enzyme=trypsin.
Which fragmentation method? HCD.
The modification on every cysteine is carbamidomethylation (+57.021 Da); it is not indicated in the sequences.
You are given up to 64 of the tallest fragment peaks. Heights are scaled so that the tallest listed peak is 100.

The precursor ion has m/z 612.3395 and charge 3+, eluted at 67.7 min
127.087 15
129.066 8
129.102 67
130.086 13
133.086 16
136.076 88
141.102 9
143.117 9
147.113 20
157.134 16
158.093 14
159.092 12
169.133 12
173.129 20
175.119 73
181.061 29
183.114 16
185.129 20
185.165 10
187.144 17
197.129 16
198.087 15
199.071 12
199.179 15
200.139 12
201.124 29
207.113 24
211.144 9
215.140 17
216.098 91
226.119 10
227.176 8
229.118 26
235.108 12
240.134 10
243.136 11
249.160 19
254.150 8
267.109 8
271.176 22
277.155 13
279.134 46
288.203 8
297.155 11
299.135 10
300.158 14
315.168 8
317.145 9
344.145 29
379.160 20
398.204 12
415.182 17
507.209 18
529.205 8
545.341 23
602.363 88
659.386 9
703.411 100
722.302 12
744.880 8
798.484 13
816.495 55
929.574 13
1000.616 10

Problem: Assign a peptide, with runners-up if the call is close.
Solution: SQYLDDIAILTGGTVIR
Match confidence: probable

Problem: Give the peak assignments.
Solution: 136.08 is Imm-Y, 157.13 is internal IA-CO, 158.09 is y1-NH3, 173.13 is internal TV-CO, 175.12 is y1, 183.11 is internal TV-H2O, 185.13 is internal IA, 187.14 is internal LT-CO, 197.13 is internal LT-H2O, 198.09 is b2-H2O, 199.07 is b2-NH3, 199.18 is internal IL-CO, 201.12 is internal TV, 215.14 is internal LT, 216.10 is b2, 227.18 is internal IL, 229.12 is internal LD, 249.16 is internal YL-CO, 271.18 is y2-NH3, 277.16 is internal YL, 288.20 is y2, 300.16 is internal DIA, 315.17 is internal GGTV, 317.15 is internal TGGT, 344.15 is internal LDD, 379.16 is b3, 415.18 is internal DDIA, 507.21 is internal YLDD, 545.34 is y5, 602.36 is y6, 703.41 is y7, 722.30 is b6, 798.48 is y8-H2O, 816.50 is y8, 929.57 is y9, 1000.62 is y10

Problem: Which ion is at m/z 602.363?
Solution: Ion y6 is the peak at m/z 602.363: the last 6 residues (GGTVIR), charge 1+.

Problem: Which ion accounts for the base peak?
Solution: m/z 703.411: y7, the last 7 residues (TGGTVIR), charge 1+.

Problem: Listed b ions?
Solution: b2, b3 and b6.

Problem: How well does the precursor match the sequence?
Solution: Calculation gives m/z 612.3352, hence an error of +7.1 ppm.